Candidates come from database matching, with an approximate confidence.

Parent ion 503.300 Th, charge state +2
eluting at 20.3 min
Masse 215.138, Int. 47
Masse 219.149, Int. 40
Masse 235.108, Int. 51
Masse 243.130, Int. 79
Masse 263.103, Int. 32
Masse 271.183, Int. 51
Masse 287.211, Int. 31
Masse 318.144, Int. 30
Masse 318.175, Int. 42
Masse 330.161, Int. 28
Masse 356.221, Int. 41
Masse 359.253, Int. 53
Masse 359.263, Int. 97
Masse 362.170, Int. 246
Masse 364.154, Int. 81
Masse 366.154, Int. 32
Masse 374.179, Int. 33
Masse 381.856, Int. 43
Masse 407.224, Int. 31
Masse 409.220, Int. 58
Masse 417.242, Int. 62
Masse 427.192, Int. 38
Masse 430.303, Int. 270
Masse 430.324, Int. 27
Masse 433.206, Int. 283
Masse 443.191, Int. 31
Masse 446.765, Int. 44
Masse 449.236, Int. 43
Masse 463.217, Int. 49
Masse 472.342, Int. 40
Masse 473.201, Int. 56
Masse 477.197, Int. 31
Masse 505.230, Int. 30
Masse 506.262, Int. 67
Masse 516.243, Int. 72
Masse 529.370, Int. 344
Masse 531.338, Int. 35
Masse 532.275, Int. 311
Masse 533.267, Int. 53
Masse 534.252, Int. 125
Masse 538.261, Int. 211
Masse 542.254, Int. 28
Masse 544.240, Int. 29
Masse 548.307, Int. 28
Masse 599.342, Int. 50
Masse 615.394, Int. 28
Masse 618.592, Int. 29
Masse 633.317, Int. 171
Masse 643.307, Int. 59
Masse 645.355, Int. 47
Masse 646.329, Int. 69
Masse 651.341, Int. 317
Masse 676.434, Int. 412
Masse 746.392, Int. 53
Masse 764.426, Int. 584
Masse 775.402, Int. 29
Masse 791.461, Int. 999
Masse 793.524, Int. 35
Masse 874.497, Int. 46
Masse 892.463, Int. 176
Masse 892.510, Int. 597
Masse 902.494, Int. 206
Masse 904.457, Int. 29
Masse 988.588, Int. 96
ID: LTDFVAVLK 99%
Calculated monoisotopic mass: 1004.5906 Da
Explained intensity: 47%
Bonds covered: 7 of 8
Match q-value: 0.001
Protein match: Glyceraldehyde-3-phosphate dehydrogenase (Amuc_1417, B2UKW7)
Protein positions: 240-248
Organism: Akkermansia muciniphila
Specificity: one end was not made by the enzyme
Assignments: y3 = 359.263; y4 = 430.303; y5 = 529.370; y6 = 676.434; y7 = 791.461; y8 = 892.510; y8++ = 446.765; b2 = 215.138; b3 = 330.161; b7 = 746.392; y8-H2O = 874.497; int. DFV = 362.170; int. DFVA = 433.206; int. TDFV = 463.217

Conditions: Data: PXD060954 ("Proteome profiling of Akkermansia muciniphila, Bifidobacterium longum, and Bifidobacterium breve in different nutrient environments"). Source species: Akkermansia muciniphila ATCC BAA-835. The sample: strain: ATCC BAA-835; treatment: monoculture; medium: BHI base medium; material: cell pellet; time: 24 h. Cleaved with trypsin. The instrument was timsTOF Pro.